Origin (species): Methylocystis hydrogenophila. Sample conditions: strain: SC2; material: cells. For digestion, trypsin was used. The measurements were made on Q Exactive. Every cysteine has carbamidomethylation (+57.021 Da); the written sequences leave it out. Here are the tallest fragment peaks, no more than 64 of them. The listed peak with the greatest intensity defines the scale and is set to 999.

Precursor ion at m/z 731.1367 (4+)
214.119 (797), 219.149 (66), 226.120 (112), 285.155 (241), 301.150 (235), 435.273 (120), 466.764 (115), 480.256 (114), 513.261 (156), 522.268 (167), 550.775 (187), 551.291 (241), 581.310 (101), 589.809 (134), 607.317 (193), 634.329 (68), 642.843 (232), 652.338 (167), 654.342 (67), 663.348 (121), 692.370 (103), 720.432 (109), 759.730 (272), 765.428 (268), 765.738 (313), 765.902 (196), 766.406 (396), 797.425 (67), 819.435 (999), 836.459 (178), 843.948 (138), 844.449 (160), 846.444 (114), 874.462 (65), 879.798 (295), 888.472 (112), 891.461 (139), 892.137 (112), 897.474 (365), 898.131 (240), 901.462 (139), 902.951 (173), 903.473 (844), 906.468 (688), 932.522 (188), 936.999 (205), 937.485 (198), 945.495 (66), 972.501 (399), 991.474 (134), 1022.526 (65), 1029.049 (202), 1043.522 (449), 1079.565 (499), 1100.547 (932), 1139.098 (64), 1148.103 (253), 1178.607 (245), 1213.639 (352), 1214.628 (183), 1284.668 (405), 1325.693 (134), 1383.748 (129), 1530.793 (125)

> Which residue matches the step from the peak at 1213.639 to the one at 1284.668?
Spacing 71.029 -> alanine (A), residue mass 71.037.

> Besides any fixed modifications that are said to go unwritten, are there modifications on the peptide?
None to report.

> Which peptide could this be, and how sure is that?
NVATGAIHTLAADGVFVAIGHSPASELFR
Confidence in the match: very strong, 99%
Lower-ranked matches: none

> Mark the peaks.
* 214.119 = b2
* 285.155 = b3
* 301.150 = int. ATGA
* 435.273 = y3
* 513.261 = y9-18^2
* 522.268 = y9^2
* 550.775 = y10^2
* 607.317 = y11^2
* 634.329 = y5-17
* 642.843 = y12^2
* 692.370 = y13^2
* 765.738 = y22^3
* 765.902 = y14^2
* 819.435 = y7
* 843.948 = y16^2
* 844.449 = y16^2 iso1
* 846.444 = b18-17^2
* 879.798 = y26^3
* 888.472 = y8-18
* 901.462 = y17^2
* 903.473 = y27^3
* 906.468 = y8
* 936.999 = y18^2
* 972.501 = y19^2
* 1029.049 = y20^2
* 1043.522 = y9
* 1079.565 = y21^2
* 1100.547 = y10
* 1139.098 = y22-18^2
* 1148.103 = y22^2
* 1213.639 = y11
* 1284.668 = y12
* 1383.748 = y13
* 1530.793 = y14

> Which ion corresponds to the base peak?
The signal at m/z 819.435 corresponds to y7, namely the last 7 residues (PASELFR), charge 1+.